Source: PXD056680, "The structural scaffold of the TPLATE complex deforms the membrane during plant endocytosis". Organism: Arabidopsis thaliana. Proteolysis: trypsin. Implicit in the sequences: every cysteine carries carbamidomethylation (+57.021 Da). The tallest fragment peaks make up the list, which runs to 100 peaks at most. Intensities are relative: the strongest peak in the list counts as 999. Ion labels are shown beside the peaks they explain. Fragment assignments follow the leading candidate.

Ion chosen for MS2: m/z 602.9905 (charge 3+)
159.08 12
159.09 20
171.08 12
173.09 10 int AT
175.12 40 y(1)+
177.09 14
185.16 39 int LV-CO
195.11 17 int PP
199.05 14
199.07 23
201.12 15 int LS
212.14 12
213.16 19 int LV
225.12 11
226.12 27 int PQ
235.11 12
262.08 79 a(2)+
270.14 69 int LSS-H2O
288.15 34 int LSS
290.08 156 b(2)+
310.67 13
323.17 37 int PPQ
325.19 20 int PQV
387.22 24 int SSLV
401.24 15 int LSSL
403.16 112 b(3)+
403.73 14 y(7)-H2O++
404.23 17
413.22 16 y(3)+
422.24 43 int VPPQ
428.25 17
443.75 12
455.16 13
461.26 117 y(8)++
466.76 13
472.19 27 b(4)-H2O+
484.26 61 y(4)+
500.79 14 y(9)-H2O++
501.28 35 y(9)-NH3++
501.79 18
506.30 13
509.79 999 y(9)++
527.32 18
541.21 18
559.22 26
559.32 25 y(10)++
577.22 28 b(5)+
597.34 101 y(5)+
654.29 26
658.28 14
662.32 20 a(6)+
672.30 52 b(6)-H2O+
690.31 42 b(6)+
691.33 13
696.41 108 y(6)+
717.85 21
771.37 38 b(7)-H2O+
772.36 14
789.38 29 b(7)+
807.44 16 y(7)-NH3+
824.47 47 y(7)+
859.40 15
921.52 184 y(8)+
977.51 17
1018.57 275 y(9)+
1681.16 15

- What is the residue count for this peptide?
  16 amino acid residues.

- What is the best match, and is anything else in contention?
  CELSSLVPPQVLATHR
P(correct): 99%

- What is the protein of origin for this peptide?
  Transducin/WD40 repeat-like superfamily protein (TWD40-2, F4KIH8), residues 353 to 368; number of other genes with the same peptide: 6.

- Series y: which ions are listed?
  y1, y3, y4, y5, y6, y7, y8, y9 and y10.